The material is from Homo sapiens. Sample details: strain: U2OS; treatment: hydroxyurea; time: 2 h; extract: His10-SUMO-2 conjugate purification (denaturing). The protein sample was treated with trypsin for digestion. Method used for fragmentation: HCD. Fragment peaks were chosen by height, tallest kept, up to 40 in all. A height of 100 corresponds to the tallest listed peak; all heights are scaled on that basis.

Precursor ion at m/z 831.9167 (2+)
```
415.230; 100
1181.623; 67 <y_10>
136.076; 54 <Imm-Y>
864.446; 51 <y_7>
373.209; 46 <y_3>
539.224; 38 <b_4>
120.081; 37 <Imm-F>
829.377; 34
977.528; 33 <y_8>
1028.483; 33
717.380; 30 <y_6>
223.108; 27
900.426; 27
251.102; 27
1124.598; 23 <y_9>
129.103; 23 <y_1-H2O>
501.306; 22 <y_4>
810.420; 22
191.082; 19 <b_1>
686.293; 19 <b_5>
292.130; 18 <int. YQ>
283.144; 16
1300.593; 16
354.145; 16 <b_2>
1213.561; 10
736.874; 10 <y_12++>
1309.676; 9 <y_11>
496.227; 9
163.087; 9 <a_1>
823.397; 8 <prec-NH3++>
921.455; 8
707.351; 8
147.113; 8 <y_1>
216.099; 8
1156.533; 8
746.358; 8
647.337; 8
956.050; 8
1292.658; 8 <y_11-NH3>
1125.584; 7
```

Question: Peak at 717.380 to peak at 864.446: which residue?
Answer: The match is phenylalanine (F): gap 147.066, residue mass 147.068.

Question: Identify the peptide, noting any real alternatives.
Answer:
- [+43.0058]-FYQGFLFSEKPEK (confidence 99%)

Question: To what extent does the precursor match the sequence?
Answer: The calculated m/z is 831.9118, so the error is +5.9 ppm.

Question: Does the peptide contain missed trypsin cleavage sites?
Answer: Missed cleavages: none.

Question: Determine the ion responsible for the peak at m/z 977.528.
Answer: m/z 977.528 is labelled y_8, which refers to the last 8 residues (LFSEKPEK), charge 1+.

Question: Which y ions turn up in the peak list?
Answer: y1, y3, y4, y6, y7, y8, y9, y10, y11 and y12.